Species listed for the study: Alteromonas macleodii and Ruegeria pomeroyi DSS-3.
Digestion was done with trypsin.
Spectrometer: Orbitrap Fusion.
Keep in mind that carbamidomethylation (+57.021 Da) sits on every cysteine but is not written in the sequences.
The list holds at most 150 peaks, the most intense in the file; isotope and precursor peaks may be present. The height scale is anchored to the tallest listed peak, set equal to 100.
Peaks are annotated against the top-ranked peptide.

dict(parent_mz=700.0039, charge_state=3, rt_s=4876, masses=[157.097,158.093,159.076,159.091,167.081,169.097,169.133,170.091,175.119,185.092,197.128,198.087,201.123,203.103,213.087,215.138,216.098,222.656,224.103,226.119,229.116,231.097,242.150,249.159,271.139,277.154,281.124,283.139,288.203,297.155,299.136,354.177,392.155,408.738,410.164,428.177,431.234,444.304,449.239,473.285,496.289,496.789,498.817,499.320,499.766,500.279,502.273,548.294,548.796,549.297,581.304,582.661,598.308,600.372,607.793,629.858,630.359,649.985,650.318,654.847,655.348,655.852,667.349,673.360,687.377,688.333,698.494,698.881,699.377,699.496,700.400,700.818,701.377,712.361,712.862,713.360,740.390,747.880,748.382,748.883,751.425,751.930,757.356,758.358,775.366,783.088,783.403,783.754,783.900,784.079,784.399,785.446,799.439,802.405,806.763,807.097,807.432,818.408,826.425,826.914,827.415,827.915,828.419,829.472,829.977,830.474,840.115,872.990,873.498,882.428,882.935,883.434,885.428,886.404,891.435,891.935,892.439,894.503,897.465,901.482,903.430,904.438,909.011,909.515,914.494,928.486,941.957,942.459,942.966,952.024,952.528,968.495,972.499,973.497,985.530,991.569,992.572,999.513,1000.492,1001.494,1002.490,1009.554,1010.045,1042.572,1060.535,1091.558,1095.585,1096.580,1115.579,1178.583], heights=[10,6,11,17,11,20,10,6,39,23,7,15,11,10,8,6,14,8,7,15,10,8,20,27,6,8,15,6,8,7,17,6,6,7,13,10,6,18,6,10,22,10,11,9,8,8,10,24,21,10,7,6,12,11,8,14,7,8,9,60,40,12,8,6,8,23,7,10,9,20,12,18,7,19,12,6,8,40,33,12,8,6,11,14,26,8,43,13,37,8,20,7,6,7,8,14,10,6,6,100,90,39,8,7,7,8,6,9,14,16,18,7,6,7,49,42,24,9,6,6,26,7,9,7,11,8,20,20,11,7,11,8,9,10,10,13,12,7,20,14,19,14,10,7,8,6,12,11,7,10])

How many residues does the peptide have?
Length: 20 residues.

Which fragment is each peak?
175.119 (y(1) +R), 288.203 (y(2) +L), 444.304 (y(3) +R), 222.656 (y(3)^2), 408.738 (y(7)^2), 598.308 (y(10)^2 +SYE), 654.847 (y(11)^2 +L), 712.361 (y(12)^2 +D), 747.880 (y(13)^2 +A), 783.403 (y(14)^2 +A), 826.914 (y(15)^2 +S), 891.435 (y(16)^2 +E), 941.957 (y(17)^2 +T), 216.098 (b(3) +GGT), 158.093 (y(1)-NH3), 799.439 (y(7)-NH3), 928.486 (y(8)-NH3), 1178.583 (y(10)-NH3), 818.408 (y(15)-NH3^2), 882.428 (y(16)-H2O^2), 198.087 (b(3)-H2O), 299.136 (b(4)-H2O), 428.177 (b(5)-H2O), 655.348 (y(11)^2 13C), 655.852 (y(11)^2 13C2), 712.862 (y(12)^2 13C), 713.360 (y(12)^2 13C2), 748.382 (y(13)^2 13C), 748.883 (y(13)^2 13C2), 783.900 (y(14)^2 13C), 784.399 (y(14)^2 13C2), 827.415 (y(15)^2 13C), 827.915 (y(15)^2 13C2), 828.419 (y(15)^2 13C3), 882.935 (y(16)-H2O^2 13C), 883.434 (y(16)-H2O^2 13C2), 891.935 (y(16)^2 13C), 892.439 (y(16)^2 13C2), 942.459 (y(17)^2 13C), 942.966 (y(17)^2 13C2)

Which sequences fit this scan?
1. GGTTESAADLSYEASVDRLR - very high

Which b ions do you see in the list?
b3.

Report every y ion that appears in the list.
y1, y2, y3, y7, y10, y11, y12, y13, y14, y15, y16 and y17.